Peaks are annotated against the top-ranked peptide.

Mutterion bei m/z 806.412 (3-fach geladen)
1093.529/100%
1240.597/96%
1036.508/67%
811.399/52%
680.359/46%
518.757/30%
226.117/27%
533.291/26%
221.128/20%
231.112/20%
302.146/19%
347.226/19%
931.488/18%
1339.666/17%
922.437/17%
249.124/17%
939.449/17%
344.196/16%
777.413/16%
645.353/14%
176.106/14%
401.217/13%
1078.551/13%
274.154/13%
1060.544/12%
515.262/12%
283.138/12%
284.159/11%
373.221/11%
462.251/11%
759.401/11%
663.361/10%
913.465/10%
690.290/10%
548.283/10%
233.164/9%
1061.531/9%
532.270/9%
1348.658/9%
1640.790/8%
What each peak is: 1093.529: y10; 1240.597: y11; 1036.508: y9; 811.399: y7; 680.359: y6; 518.757: y9++; 226.117: internal-PQ; 533.291: y5; 221.128: a2; 231.112: b2-H2O; 302.146: internal-PGF; 347.226: y3; 931.488: b9; 1339.666: y12; 922.437: y8-NH3; 249.124: b2; 939.449: y8; 344.196: b3-H2O; 777.413: b7; 645.353: b6-H2O; 401.217: internal-PGFV; 1078.551: b10; 1060.544: b10-H2O; 283.138: internal-GPQ; 462.251: y4; 759.401: b7-H2O; 663.361: b6; 913.465: b9-H2O; 690.290: internal-PQMFAD; 548.283: internal-PGFVF; 1061.531: b10-NH3; 532.270: b5-H2O; 1640.790: y15
Matches:
1) FTLSTINPGFVFGPQMFADSLK (99%)
Calculated monoisotopic mass: 2416.2137 Da; Cleavages seen: 14 of 21; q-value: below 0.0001; Species: Saccharomyces cerevisiae

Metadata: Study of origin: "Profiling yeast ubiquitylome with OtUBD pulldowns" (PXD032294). The sample originates from Saccharomyces cerevisiae. Experimental condition: material: whole cell lysate, affinity pulldown eluate; medium: YPD; time: mid-exponential phase. The proteins had been digested by trypsin. The mass spectrometer used for acquisition was Q Exactive.